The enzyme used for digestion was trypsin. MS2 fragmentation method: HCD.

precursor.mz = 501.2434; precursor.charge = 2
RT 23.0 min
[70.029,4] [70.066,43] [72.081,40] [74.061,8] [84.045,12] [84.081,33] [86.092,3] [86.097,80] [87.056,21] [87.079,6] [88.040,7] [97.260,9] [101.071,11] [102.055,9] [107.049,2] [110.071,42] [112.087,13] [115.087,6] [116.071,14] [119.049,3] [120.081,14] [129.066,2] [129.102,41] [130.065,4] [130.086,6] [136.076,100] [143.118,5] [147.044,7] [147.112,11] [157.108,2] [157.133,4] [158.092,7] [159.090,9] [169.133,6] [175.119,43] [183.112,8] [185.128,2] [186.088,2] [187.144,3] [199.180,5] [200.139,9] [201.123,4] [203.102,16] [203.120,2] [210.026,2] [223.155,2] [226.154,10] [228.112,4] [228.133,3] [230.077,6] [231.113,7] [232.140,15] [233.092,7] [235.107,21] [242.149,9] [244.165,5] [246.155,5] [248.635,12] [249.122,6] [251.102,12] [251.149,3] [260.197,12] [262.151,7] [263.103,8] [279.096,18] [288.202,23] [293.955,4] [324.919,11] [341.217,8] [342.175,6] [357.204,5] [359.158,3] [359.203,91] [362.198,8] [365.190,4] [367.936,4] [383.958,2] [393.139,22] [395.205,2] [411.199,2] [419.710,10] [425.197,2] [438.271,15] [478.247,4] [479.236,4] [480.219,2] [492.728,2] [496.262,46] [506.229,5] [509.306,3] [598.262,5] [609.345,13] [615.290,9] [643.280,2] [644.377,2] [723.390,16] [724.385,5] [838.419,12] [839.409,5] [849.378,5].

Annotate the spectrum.
y1	175.119
y2	262.151
y3	359.203
y4	496.262
y4²⁺	248.635
y5	609.345
y6	723.390
y6²⁺	362.198
y7	838.419
y7²⁺	419.710
b2	279.096
b3	393.139
b4	506.229
b5	643.280
y1-H2O	157.108
y1-NH3	158.092
y3-NH3	342.175
y4-H2O	478.247
y4-NH3	479.236
y7-NH3²⁺	411.199
a2	251.102
a5	615.290
p-NH3²⁺	492.728
int. NL-CO	200.139
int. LH-CO	223.155
int. NL	228.133
int. DN	230.077
int. LH	251.149
int. NLH	365.190
int. DNLH	480.219
imm. P	70.066
imm. L/I	86.097
imm. N	87.056
imm. D	88.040
imm. H	110.071
imm. R-NH3	112.087
imm. Y	136.076

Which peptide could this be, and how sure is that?
YDNLHPSR
Est. probability: 99%

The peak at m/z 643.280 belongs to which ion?
m/z 643.280, ion b5, the first 5 residues (YDNLH), charge 1+.

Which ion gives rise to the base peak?
The peak at m/z 136.076 is the ion imm. Y, which here means the immonium ion of tyrosine.